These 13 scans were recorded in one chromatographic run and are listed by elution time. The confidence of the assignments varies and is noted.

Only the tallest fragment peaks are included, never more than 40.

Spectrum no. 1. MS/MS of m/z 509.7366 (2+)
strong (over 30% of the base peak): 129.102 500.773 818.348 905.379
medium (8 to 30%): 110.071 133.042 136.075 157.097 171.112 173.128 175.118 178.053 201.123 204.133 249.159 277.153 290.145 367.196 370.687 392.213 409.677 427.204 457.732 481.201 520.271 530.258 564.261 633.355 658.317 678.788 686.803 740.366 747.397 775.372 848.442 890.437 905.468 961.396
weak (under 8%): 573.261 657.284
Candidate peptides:
#1 ISC[+57.0215]QYYGK | 0.99
Mods: carbamidomethylation on C3
Matched intensity: 50%
Bonds covered: 6 of 7
Assignments: 129.10: y1-H2O; 133.04: imm C(cam); 136.08: imm Y; 173.13: a2; 201.12: b2; 204.13: y2; 367.20: y3; 409.68: y6^2; 530.26: y4; 658.32: y5; 818.35: y6; 905.38: y7
Likely also present: LGTNLQTSGK/2 at m/z 509.78, with 171.11: b2; 392.21: y4; 520.27: y5; 633.36: y6; 747.40: y7; 848.44: y8; 905.47: y9

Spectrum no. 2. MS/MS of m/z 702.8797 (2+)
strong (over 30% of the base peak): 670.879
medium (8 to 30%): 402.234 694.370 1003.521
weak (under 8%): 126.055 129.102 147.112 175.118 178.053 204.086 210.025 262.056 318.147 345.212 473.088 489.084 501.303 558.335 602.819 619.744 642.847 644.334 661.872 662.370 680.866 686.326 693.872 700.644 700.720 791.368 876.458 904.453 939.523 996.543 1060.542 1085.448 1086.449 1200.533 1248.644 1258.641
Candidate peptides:
#1 RVTTGEM[+15.9949]IVGPTK | 0.99
Mods: oxidation on M7
Matched intensity: 76%
Bonds covered: 7 of 12
Assignments: 129.10: y1-H2O; 147.11: y1; 345.21: y3; 402.23: y4; 501.30: y5; 644.33: b6; 670.88: precursor-CH4SO^2; 693.87: precursor-H2O^2; 694.37: precursor-NH3^2; 791.37: b7; 876.46: a8; 904.45: b8; 939.52: b9-CH4SO; 996.54: b10-CH4SO; 1003.52: b9; 1060.54: b10; 1248.64: y12; 1258.64: b12

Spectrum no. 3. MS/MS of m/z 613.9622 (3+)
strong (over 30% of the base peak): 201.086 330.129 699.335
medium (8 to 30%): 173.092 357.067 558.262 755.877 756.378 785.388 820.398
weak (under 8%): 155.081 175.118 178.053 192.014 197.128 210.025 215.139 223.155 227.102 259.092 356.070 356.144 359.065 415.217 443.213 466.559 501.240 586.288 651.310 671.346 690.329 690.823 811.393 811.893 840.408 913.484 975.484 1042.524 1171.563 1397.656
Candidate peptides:
#1 AEEIPEEEKNIGPNDR | 0.99
Mods: none
Matched intensity: 83%
Bonds covered: 11 of 15
Assignments: 155.08: int. GP; 173.09: a2; 175.12: y1; 201.09: b2; 227.10: int. PE; 259.09: int. EE; 330.13: b3; 356.14: int. PEE; 415.22: a4; 443.21: b4; 501.24: y4; 558.26: y5; 586.29: y10^2; 671.35: y6; 690.33: y12-H2O^2; 690.82: y12-NH3^2; 699.34: y12^2; 755.88: y13^2; 756.38: y13^2 iso1; 785.39: y7; 811.39: y14-H2O^2; 811.89: y14-H2O^2 iso1; 820.40: y14^2; 913.48: y8; 1042.52: y9; 1171.56: y10; 1397.66: y12

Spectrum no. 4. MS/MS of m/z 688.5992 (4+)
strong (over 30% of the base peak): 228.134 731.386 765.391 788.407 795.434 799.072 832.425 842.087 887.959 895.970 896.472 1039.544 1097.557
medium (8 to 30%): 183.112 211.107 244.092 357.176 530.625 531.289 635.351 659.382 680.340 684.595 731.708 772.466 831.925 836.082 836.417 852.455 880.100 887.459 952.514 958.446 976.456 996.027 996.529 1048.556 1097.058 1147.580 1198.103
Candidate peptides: not identified

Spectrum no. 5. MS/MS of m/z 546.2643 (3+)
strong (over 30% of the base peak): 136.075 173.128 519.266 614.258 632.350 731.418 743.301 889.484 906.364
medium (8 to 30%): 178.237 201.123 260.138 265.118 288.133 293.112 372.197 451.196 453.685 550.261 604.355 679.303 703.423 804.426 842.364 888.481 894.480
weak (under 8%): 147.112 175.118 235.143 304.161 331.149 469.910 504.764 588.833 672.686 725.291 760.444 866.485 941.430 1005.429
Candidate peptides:
#1 RNTFLVYEYM[+15.9949]ER | 0.99
Mods: oxidation on M10
Matched intensity: 76%
Bonds covered: 9 of 11
Assignments: 136.08: imm Y; 175.12: y1; 260.14: b4^2; 265.12: int. YE-CO; 293.11: int. YE; 304.16: y2; 372.20: b3; 451.20: y3; 453.69: y6^2; 519.27: b4; 550.26: y4-CH4SO; 604.36: a5; 614.26: y4; 632.35: b5; 679.30: y5-CH4SO; 703.42: a6; 725.29: y5-H2O; 731.42: b6; 743.30: y5; 842.36: y6-CH4SO; 866.49: a7; 894.48: b7; 906.36: y6; 941.43: y7-CH4SO; 1005.43: y7

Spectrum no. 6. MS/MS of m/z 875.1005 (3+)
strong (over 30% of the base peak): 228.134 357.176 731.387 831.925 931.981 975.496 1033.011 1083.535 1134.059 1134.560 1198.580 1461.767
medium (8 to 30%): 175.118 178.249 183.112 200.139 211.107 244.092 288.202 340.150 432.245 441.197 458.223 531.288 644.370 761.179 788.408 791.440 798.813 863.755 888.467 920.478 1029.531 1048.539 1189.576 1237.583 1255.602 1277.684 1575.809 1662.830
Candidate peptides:
#1 LNETTDSSISNPSTKQEFLNEIR | 0.99
Mods: none
Matched intensity: 89%
Bonds covered: 19 of 22
Assignments: 175.12: y1; 200.14: a2; 211.11: b2-NH3; 228.13: b2; 244.09: int. NE; 288.20: y2; 340.15: b3-NH3; 357.18: b3; 441.20: b4-NH3; 458.22: b4; 531.29: y4; 644.37: y5; 731.39: y12^2; 788.41: y13^2; 791.44: y6; 831.93: y14^2; 888.47: y15^2; 920.48: y7; 931.98: y16^2; 975.50: y17^2; 1033.01: y18^2; 1048.54: y8; 1083.54: y19^2; 1134.06: y20^2; 1134.56: y20^2 iso1; 1189.58: y21-H2O^2; 1198.58: y21^2; 1255.60: y22^2; 1277.68: y10; 1461.77: y12; 1575.81: y13; 1662.83: y14

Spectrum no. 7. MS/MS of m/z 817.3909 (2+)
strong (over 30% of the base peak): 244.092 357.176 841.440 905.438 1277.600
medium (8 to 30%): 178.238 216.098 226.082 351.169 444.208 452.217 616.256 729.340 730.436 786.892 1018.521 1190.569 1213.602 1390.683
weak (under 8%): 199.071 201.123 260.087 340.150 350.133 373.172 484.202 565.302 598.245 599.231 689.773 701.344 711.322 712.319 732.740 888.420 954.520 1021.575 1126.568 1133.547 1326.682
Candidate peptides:
#1 NELSGDIPNELTGM[+15.9949]K | 0.99
Mods: oxidation on M14
Matched intensity: 89%
Bonds covered: 9 of 14
Assignments: 201.12: int. LS; 216.10: a2; 226.08: b2-H2O; 244.09: b2; 260.09: int. SGD; 340.15: b3-NH3; 351.17: y3; 357.18: b3; 373.17: int. LSGD; 444.21: b4; 452.22: y4; 484.20: b5-NH3; 565.30: y5; 598.25: b6-H2O; 599.23: b6-NH3; 616.26: b6; 701.34: a7; 712.32: b7-NH3; 729.34: b7; 841.44: y8-CH4SO; 888.42: y8-NH3; 905.44: y8; 954.52: y9-CH4SO; 1018.52: y9; 1126.57: y11-CH4SO; 1133.55: y10; 1190.57: y11; 1213.60: y12-CH4SO; 1277.60: y12; 1326.68: y13-CH4SO; 1390.68: y13

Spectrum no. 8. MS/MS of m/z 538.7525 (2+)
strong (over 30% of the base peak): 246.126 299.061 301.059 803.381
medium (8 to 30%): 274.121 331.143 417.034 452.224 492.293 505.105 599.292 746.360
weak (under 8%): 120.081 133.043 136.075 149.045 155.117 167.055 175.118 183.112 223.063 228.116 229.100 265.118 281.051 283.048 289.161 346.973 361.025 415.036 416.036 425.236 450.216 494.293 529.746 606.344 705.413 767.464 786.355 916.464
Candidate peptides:
#1 C[+57.0215]LGFFYNR | 0.99
Mods: carbamidomethylation on C1
Matched intensity: 59%
Bonds covered: 7 of 7
Assignments: 120.08: imm F; 133.04: a1; 136.08: imm Y; 175.12: y1; 246.13: a2; 274.12: b2; 289.16: y2; 331.14: b3; 452.22: y3; 529.75: precursor-H2O^2; 599.29: y4; 746.36: y5; 786.36: y6-NH3; 803.38: y6; 916.46: y7

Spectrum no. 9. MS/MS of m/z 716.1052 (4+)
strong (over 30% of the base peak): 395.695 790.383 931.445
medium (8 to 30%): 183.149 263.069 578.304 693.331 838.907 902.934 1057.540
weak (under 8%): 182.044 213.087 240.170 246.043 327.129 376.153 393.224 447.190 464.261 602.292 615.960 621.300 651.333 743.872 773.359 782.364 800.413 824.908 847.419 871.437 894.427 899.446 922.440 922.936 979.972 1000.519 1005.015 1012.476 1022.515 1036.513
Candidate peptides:
#1 DM[+15.9949]LALTHVDVSHNNLQGPIPDNAAFR | 0.99
Mods: oxidation on M2
Matched intensity: 87%
Bonds covered: 15 of 25
Assignments: 213.09: int. PD; 263.07: b2; 327.13: int. PDN; 376.15: b3; 393.22: y3; 395.70: y7^2; 447.19: b4; 464.26: y4; 578.30: y5; 602.29: b16^3; 621.30: b17^3; 693.33: y6; 773.36: y7-NH3; 782.36: b14^2; 790.38: y7; 838.91: b15^2; 847.42: b24^3; 894.43: b16-NH3^2; 902.93: b16^2; 922.44: b17-H2O^2; 922.94: b17-NH3^2; 931.45: b17^2; 979.97: b18^2; 1000.52: y9; 1012.48: b9; 1036.51: b19^2; 1057.54: y10

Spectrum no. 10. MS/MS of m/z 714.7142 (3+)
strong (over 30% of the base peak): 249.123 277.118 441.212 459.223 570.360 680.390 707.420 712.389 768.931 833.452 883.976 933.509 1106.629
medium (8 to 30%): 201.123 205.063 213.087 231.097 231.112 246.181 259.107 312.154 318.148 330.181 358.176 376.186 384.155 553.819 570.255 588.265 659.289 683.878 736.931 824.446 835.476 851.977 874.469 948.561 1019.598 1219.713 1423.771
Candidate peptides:
#1 EFVTEIGM[+15.9949]ISALQHPNLVK | 0.99
Mods: oxidation on M8
Matched intensity: 88%
Bonds covered: 14 of 18
Assignments: 201.12: int. VT; 205.06: int. GM[+15.9949]; 213.09: int. TE-H2O; 231.10: int. TE; 246.18: y2; 249.12: a2; 259.11: b2-H2O; 277.12: b2; 318.15: int. IGM[+15.9949]; 358.18: b3-H2O; 376.19: b3; 459.22: b4-H2O; 553.82: y10^2; 570.36: y5; 588.27: b5-H2O; 680.39: y13-CH4SO^2; 683.88: y12^2; 707.42: y6; 712.39: y13^2; 736.93: y14-CH4SO^2; 768.93: y14^2; 824.45: y15-H2O^2; 833.45: y15^2; 835.48: y7; 851.98: y16-CH4SO^2; 883.98: y16^2; 933.51: y17^2; 948.56: y8; 1019.60: y9; 1106.63: y10; 1219.71: y11; 1423.77: y13

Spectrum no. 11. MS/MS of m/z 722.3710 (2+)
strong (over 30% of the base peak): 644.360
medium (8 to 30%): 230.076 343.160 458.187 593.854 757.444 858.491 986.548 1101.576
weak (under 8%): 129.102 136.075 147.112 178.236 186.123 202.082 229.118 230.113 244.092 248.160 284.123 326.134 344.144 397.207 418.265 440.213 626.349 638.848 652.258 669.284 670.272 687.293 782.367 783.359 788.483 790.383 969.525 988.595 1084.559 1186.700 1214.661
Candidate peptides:
#1 NDLDQTIPEGLTK | 0.99
Mods: none
Matched intensity: 86%
Bonds covered: 9 of 12
Assignments: 129.10: y1-H2O; 147.11: y1; 202.08: a2; 229.12: int. DL; 230.08: b2; 230.11: int. QT; 244.09: int. DQ; 248.16: y2; 284.12: int. PEG; 326.13: b3-NH3; 343.16: b3; 344.14: int. DLD; 397.21: int. IPEG; 418.27: y4; 458.19: b4; 626.35: y6-H2O; 644.36: y6; 669.28: b6-H2O; 670.27: b6-NH3; 687.29: b6; 757.44: y7; 782.37: b7-H2O; 858.49: y8; 969.53: y9-NH3; 986.55: y9; 1084.56: y10-NH3; 1101.58: y10; 1214.66: y11

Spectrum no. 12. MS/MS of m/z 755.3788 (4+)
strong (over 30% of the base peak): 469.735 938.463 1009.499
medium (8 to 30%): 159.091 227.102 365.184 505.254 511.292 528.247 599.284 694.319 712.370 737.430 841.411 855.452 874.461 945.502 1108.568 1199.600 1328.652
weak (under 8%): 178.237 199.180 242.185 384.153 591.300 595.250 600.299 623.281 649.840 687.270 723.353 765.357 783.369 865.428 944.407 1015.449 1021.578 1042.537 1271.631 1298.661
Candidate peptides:
#1 LLKPDSSNWSAVAGTYGYVAPELAYAM[+15.9949]K | 0.90
Mods: oxidation on M27
Matched intensity: 85%
Bonds covered: 13 of 27
Assignments: 159.09: imm W; 199.18: a2; 227.10: int. PE; 242.19: int. LK; 365.18: y3; 384.15: int. YGY; 469.74: y8^2; 505.25: y9^2; 528.25: y4; 591.30: b11-H2O^2; 599.28: y5; 600.30: b11^2; 649.84: b12^2; 687.27: int. PDSSNW; 712.37: y6; 841.41: y7; 855.45: b8; 865.43: b17-H2O^2; 874.46: y8-CH4SO; 938.46: y8; 945.50: y9-CH4SO; 1009.50: y9; 1108.57: y10; 1199.60: b11; 1271.63: y11; 1298.66: b12; 1328.65: y12

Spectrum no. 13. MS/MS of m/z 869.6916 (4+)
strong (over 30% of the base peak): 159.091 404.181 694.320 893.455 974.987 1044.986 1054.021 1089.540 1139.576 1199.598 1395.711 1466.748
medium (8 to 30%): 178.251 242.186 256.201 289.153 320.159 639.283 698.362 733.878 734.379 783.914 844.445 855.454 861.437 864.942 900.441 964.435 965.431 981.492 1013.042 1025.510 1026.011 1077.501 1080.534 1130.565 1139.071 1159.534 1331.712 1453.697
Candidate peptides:
#1 LLKPDSSNWSAVAGTYGYVAPELAYAM[+15.9949]KVTEK | 0.90
Mods: oxidation on M27
Matched intensity: 66%
Bonds covered: 10 of 31
Assignments: 159.09: imm W; 242.19: int. LK; 320.16: int. GYV; 698.36: y12^2; 733.88: y13^2; 734.38: y6-NH3; 855.45: b8; 864.94: y15^2; 893.46: y16^2; 974.99: y17^2; 1025.51: y18^2; 1026.01: y18^2 iso1; 1054.02: y19^2; 1080.53: b21-H2O^2; 1089.54: b21^2; 1130.57: y21-NH3^2; 1139.07: y21^2; 1139.58: y21^2 iso1; 1199.60: b11; 1331.71: y12-CH4SO; 1395.71: y12; 1466.75: y13

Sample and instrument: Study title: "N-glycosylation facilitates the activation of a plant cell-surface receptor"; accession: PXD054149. The material is from Arabidopsis thaliana. The study investigates how N-glycosylation of the plant receptor kinase MIK2 promotes recognition of SCOOP peptides and co-receptor BAK1 binding. MIK2-HA was immunopurified from transgenic Arabidopsis seedlings and its N-glycosylation sites were mapped by LC-MS/MS; a single run is provided. MIK2-HA immunopurified from 35S::MIK2-HA seedlings with anti-HA agarose, SDS-PAGE gel band in-gel trypsin digestion; nano-LC C18 60-min gradient, Orbitrap Fusion Lumos DDA with HCD-product-dependent EThcD for glycopeptides. Conditions of this sample: material: seedlings, MIK2-HA gel band; genotype: 35S::MIK2-HA overexpression; time: 2 weeks; medium: 1/2 MS plates; extract: anti-HA immunoprecipitation, in-gel trypsin digest. Digestion: trypsin. MS instrument: Orbitrap Fusion Lumos | fragmentation: HCD.